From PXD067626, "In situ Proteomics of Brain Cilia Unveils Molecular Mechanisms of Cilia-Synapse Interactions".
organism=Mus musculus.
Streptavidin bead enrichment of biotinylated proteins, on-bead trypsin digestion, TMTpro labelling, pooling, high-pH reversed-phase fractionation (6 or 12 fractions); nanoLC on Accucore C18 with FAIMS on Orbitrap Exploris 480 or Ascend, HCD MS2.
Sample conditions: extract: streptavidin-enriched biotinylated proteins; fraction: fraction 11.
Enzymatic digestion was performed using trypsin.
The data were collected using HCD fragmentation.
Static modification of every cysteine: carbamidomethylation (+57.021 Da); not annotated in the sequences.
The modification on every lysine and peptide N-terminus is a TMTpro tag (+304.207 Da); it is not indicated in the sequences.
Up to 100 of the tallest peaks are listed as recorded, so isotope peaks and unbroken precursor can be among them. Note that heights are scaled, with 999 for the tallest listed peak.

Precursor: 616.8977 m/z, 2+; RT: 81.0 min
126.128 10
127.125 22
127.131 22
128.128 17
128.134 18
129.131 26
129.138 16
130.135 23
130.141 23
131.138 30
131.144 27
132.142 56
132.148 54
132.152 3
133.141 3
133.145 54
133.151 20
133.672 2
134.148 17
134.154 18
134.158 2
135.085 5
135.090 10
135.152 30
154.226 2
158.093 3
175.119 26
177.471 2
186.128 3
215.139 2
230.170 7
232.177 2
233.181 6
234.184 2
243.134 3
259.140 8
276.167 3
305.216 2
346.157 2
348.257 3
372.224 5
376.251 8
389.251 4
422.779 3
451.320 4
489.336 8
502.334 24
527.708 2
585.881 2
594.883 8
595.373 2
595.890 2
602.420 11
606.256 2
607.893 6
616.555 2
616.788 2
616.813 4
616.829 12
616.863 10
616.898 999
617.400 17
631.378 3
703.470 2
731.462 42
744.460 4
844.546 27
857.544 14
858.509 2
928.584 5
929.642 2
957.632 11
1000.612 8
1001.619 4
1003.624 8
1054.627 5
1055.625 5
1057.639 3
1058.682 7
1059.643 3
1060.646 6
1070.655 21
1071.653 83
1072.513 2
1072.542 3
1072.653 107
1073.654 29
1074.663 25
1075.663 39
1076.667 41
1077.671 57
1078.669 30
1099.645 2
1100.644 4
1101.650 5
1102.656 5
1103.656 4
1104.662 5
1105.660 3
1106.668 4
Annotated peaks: 126.128 -> tag reporter | 127.125 -> tag reporter | 127.131 -> tag reporter | 128.128 -> tag reporter | 128.134 -> tag reporter | 129.131 -> tag reporter | 129.138 -> tag reporter | 130.135 -> tag reporter | 130.141 -> tag reporter | 131.138 -> tag reporter | 131.144 -> tag reporter | 132.142 -> tag reporter | 132.148 -> tag reporter | 132.152 -> tag reporter | 133.141 -> tag reporter | 133.145 -> tag reporter | 133.151 -> tag reporter | 134.148 -> tag reporter | 134.154 -> tag reporter | 134.158 -> tag reporter | 135.152 -> tag reporter | 158.093 -> y1-NH3 | 175.119 -> y1 | 259.140 -> y2-NH3 | 276.167 -> y2 | 305.216 -> whole tag | 348.257 -> a1 | 372.224 -> y3-NH3 | 376.251 -> b1 | 389.251 -> y3 | 489.336 -> b2 | 502.334 -> y4 | 602.420 -> b3 | 607.893 -> prec-H2O++ | 616.898 -> prec++ | 617.400 -> prec++ isotope | 631.378 -> y5 | 703.470 -> a4 | 731.462 -> b4 | 744.460 -> y6 | 844.546 -> b5 | 857.544 -> y7 | 957.632 -> b6 | 1058.682 -> b7
Peptide candidates:
- ALLELLTR - 0.99
Mods: only the fixed ones
Molecular formula: C50[13C]7H102N12[15N]2O15
Monoisotopic mass: 1231.7825 Da
Error: -1.3 ppm
Share of listed intensity explained: 74%
Protein: ArfGAP with dual PH domains 1 (Adap1, E9PY16)
Organism: Mus musculus
Precursor neutral mass: 1231.781 Da